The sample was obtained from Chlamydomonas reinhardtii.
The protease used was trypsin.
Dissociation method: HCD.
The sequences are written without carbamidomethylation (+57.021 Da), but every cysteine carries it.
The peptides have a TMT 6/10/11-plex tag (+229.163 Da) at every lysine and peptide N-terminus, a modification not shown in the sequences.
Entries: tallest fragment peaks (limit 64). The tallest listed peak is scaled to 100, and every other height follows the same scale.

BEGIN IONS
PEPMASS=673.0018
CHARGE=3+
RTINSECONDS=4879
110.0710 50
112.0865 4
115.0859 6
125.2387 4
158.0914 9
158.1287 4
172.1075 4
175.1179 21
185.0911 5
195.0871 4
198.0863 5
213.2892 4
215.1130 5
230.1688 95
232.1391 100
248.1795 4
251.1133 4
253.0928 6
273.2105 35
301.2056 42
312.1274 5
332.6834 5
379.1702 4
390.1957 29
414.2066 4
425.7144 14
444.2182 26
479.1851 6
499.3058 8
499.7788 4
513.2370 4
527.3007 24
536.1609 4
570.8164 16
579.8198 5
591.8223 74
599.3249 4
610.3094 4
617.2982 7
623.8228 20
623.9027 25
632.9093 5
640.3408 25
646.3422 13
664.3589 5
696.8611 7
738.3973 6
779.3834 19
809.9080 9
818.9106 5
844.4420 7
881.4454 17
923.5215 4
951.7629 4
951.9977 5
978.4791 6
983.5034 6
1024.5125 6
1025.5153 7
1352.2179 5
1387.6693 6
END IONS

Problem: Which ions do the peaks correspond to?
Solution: [(110.0710, "H immonium"), (112.0865, "R-NH3 immonium"), (158.0914, "y1-NH3+"), (175.1179, "y1+"), (215.1130, "y2-NH3+"), (230.1688, "tag ion"), (232.1391, "y2+"), (253.0928, "int(HD)"), (273.2105, "a1+"), (301.2056, "b1+"), (332.6834, "b4++"), (390.1957, "b5++"), (425.7144, "b6++"), (444.2182, "y4+"), (479.1851, "int(PEHD)"), (499.3058, "a3+"), (499.7788, "y8-H3PO4++"), (513.2370, "y5-H3PO4+"), (527.3007, "b3+"), (570.8164, "y10-H3PO4++"), (640.3408, "precursor-H3PO4+++"), (646.3422, "b4-H2O+"), (664.3589, "b4+"), (696.8611, "y12-H3PO4++"), (738.3973, "b11-H3PO4++"), (779.3834, "b5+"), (809.9080, "y14-H3PO4++"), (844.4420, "b13-H3PO4++"), (978.4791, "b8+")]

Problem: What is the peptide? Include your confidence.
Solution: APEHDAAGAKS(ph)PDGR
How sure: almost certain